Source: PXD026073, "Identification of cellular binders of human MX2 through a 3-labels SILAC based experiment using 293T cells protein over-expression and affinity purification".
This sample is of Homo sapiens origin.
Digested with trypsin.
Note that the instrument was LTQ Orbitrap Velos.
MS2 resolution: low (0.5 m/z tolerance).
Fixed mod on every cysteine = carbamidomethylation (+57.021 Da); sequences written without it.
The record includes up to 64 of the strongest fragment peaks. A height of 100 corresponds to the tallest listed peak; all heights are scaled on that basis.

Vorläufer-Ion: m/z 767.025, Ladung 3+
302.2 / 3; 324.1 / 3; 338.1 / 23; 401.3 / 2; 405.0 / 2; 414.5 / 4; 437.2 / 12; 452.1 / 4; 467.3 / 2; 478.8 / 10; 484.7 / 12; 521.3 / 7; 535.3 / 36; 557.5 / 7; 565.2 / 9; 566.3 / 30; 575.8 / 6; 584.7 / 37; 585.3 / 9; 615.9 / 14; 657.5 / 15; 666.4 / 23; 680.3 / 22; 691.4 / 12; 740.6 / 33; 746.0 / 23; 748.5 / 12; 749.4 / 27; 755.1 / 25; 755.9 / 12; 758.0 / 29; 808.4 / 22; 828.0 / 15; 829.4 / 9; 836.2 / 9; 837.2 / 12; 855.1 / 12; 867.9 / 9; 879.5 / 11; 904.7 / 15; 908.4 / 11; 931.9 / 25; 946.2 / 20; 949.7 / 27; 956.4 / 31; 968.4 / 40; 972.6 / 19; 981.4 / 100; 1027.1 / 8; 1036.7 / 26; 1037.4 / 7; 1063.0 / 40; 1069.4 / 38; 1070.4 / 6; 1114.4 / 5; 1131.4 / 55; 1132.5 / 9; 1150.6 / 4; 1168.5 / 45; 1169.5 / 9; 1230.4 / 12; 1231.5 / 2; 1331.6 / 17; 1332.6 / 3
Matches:
  [Acetyl]-LHFQMEQIVYCQDQVYR (low, 60%)
Neutral mass: 2298.053 Da
Labelled peaks: 338.1 -> y2 +YR, 437.2 -> y3 +V, 565.2 -> y4 +Q, 680.3 -> y5 +D, 808.4 -> y6 +Q, 968.4 -> y7 +C, 484.7 -> y7^2, 1131.4 -> y8 +Y, 566.3 -> y8^2, 1230.4 -> y9 +V, 615.9 -> y9^2, 414.5 -> b6^2, 956.4 -> b7 +Q, 478.8 -> b7^2, 1069.4 -> b8 +I, 535.3 -> b8^2, 1168.5 -> b9 +V, 584.7 -> b9^2, 1331.6 -> b10 +Y, 666.4 -> b10^2, 867.9 -> b13^2 +CQD, 931.9 -> b14^2 +Q, 981.4 -> b15^2 +V, 1063.0 -> b16^2 +Y, 1114.4 -> y8-NH3, 1150.6 -> b9-H2O, 575.8 -> b9-H2O^2, 972.6 -> b15-H2O^2, 1070.4 -> b8 iso1, 1132.5 -> y8 iso1, 1169.5 -> b9 iso1, 1231.5 -> y9 iso1, 1332.6 -> b10 iso1